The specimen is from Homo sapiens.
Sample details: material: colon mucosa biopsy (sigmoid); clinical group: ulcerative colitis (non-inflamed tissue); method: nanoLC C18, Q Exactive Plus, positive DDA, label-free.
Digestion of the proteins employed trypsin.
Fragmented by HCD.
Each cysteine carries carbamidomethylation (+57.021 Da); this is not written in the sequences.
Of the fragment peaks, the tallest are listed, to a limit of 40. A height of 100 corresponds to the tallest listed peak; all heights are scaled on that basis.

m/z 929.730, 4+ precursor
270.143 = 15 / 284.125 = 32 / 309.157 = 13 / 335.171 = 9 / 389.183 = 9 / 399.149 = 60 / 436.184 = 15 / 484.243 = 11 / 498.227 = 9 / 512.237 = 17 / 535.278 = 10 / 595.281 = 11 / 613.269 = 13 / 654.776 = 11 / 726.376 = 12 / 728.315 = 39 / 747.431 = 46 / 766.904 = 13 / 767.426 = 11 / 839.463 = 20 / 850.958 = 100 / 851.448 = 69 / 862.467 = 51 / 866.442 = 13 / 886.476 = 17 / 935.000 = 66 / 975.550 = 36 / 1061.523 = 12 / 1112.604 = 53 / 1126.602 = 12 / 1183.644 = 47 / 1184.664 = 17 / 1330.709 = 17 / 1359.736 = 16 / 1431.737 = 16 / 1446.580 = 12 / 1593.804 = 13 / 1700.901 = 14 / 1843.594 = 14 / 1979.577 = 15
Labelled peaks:
m/z 270.143: int PAT
m/z 284.125: int PAD
m/z 399.149: int PADD
m/z 512.237: int PADDL
m/z 535.278: y15+++
m/z 726.376: b8-H2O
m/z 747.431: y7
m/z 766.904: y14++
m/z 839.463: b9-H2O
m/z 850.958: y16++
m/z 862.467: y8
m/z 886.476: y17++
m/z 935.000: y18++
m/z 975.550: y9
m/z 1112.604: y10
m/z 1183.644: y11
m/z 1330.709: y12
m/z 1431.737: y13
m/z 1700.901: y16
Peptide call: GSITSVQAIYVPADDLTDPAPATTFAHLDATTVLSR with an M+1 precursor
Chance of being right: 90%
Runners-up: none found
Mods: none
Monoisotopic mass: 3713.8788 Da
Explained intensity: 65%
Bonds covered: 12 of 35
Protein match: ATP synthase F(1) complex subunit beta, mitochondrial (ATP5F1B, P06576)
Protein positions: 352-387
Organism: Homo sapiens
Residues the ladder does not order: G1-D18, A30-R36